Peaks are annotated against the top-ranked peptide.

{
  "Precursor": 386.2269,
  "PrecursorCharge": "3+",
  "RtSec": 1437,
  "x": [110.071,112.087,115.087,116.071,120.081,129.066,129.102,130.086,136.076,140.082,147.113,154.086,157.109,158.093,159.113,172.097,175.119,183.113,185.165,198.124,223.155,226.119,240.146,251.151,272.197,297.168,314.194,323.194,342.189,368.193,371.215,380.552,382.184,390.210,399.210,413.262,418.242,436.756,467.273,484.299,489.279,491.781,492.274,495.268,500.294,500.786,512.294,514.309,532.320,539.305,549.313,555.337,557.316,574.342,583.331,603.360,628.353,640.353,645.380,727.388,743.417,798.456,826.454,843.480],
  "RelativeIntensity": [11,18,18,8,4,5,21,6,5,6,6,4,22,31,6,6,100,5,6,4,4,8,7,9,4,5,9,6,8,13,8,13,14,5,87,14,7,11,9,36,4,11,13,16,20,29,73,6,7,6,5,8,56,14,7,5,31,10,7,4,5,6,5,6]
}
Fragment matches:
mz,ion
175.119,y1
574.342,y5
645.380,y6
323.194,y6^2
436.756,y9^2
500.786,y10^2
342.189,b3
399.210,b4
512.294,b5
583.331,b6
640.353,b7
727.388,b8
826.454,b9
491.781,b10^2
157.109,y1-H2O
158.093,y1-NH3
413.262,y3-NH3
500.294,y4-NH3
557.316,y5-NH3
628.353,y6-NH3
798.456,y8-NH3
492.274,y10-NH3^2
382.184,b4-NH3
495.268,b5-NH3
314.194,a3
371.215,a4
484.299,a5
555.337,a6
380.552,p-NH3^3
129.066,int. AG
112.087,imm. R-NH3
Suggested sequence: RQGGLAGSVRR - 0.99
Mods: none
Share of listed intensity explained: 75%
Cleavages seen: 10 of 10
From protein: Caveolae-associated protein 3 (CAVIN3, Q969G5)
Protein positions: 49-59
Protein's organism: Homo sapiens

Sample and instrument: The specimen is from Homo sapiens. The sample: clinical group: histologically normal; time: adult; material: rectum; extract: basic reversed-phase peptide fractionation; method: basic reversed-phase fractionation, LTQ Orbitrap Elite; fraction: 04. enzyme=trypsin. The peptide ions were fragmented by HCD.